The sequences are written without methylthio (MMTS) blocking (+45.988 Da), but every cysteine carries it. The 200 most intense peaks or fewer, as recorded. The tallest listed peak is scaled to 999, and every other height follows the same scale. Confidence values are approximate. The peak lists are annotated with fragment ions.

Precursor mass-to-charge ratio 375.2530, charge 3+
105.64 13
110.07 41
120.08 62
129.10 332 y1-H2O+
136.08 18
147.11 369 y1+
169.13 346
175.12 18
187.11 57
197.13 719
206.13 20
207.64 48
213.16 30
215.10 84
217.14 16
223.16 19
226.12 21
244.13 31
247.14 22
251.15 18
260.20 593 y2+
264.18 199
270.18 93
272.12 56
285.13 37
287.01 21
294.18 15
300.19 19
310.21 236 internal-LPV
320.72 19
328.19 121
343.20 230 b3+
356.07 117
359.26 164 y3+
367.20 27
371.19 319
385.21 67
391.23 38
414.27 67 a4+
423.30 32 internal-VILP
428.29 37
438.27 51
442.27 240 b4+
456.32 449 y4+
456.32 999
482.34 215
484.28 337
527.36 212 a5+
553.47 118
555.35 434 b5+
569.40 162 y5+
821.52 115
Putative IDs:
1) VKDVILPVIK (high)
Chemical formula: C54H98N12O13
Error: -0.4 ppm
Share of listed intensity explained: 43%
Bonds covered: 7 of 9
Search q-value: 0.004
Source protein: Zona pellucida AX (ZPAX, A0A1S6PDB2)
Protein positions: 369-378
Precursor neutral mass: 1122.737 Da
Order not shown by the fragments: V1-D3

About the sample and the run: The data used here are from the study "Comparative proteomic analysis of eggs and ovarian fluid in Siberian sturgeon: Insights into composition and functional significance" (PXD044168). This one is from Acipenser baerii. Comparative proteomic study of eggs and ovarian fluid collected from the same five hormonally stimulated Siberian sturgeon females in the spawning season. The aim was to characterise the protein composition of both materials and identify differentially abundant proteins and their functions. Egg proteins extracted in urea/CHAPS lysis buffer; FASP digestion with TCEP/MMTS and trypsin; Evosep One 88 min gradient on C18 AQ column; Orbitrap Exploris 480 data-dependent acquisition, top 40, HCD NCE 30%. Digestion: trypsin. Note that the instrument was Orbitrap Exploris 480.